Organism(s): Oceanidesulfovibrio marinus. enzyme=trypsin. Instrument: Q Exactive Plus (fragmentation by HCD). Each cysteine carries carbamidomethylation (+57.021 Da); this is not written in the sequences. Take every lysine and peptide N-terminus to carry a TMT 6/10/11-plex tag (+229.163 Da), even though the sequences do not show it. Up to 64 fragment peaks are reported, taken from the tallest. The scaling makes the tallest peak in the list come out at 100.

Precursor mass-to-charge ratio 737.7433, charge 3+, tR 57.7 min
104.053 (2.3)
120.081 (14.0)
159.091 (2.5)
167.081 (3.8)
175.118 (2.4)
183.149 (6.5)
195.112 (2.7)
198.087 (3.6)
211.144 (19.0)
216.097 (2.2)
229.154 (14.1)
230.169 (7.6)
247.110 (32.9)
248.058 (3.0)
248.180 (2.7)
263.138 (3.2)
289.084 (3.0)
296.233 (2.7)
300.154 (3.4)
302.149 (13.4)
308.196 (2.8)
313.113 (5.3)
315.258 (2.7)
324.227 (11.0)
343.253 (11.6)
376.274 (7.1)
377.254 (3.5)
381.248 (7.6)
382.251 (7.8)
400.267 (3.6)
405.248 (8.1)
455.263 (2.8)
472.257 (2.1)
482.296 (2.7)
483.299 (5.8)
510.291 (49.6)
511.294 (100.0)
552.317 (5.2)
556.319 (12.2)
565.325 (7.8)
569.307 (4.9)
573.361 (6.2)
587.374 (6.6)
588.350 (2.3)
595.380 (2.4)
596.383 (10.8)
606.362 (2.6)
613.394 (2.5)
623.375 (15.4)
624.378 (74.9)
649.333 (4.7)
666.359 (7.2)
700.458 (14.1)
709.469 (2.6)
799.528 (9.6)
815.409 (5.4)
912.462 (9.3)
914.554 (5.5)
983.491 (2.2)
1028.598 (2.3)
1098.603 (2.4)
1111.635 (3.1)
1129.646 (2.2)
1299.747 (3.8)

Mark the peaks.
247.110 -> y2 +PM | 815.409 -> y7 | 912.462 -> y8 +P | 983.491 -> y9 +A | 343.253 -> b1 +I | 587.374 -> b3 +PF | 700.458 -> b4 +I | 799.528 -> b5 +V | 914.554 -> b6 +D | 1028.598 -> b7 +N | 1129.646 -> b8 +T | 1299.747 -> b10 +VA | 1111.635 -> b8-18 | 315.258 -> a1 | 308.196 -> internal-PPI | 405.248 -> internal-PPPI | 455.263 -> internal-PPIF | 472.257 -> internal-PIFN | 552.317 -> internal-PPPIF | 569.307 -> internal-PPIFN | 666.359 -> internal-PPPIFN | 104.053 -> immonium M | 120.081 -> immonium F | 230.169 -> whole tag

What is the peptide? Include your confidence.
IPFIVDNTVAPPPIFNPM (almost certain)